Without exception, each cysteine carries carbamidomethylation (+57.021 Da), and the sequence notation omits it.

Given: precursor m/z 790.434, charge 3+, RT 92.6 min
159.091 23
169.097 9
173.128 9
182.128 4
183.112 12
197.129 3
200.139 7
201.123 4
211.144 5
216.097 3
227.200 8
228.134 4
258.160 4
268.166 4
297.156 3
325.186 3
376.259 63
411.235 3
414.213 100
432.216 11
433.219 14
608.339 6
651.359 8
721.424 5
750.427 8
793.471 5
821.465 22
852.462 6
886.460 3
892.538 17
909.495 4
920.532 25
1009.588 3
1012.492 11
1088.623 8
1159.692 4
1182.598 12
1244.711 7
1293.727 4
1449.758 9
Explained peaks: 228.134 is internal AVG; 268.166 is internal AVP; 325.186 is internal PAVG; 411.235 is b7(2+); 608.339 is y5; 651.359 is b5; 721.424 is y6; 750.427 is b6; 793.471 is a7; 821.465 is b7; 852.462 is y7; 892.538 is a8; 920.532 is b8; 1012.492 is y8; 1088.623 is b10; 1182.598 is y10; 1244.711 is b12; 1449.758 is y13
Candidate: RLSFFVAVPAVGLCMLNAYLK
Match confidence: confident
Modifications: only the fixed ones | Molecular formula: C111H177N27O26S2 | Calculated mass: 2368.2800 Da | Share of listed intensity explained: 35% | Backbone bonds with an ion: 11 of 20 | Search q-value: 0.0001 | Source protein: Levy, isoform A (levy, Q9W1N3) | Residues: 40-60 | Precursor neutral mass: 2368.280 Da | Order taken from the database: R1-F5, P9-A10, N17-K21

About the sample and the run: The biological source of the sample is Drosophila melanogaster. Sample details: material: ovary; genotype: transgenic Zucchini-TurboID; treatment: bait: Zucchini-TurboID; extract: streptavidin-enriched biotinylated peptides. Digested with trypsin. Mass spectrometer: Orbitrap Eclipse. Fragmentation method: HCD.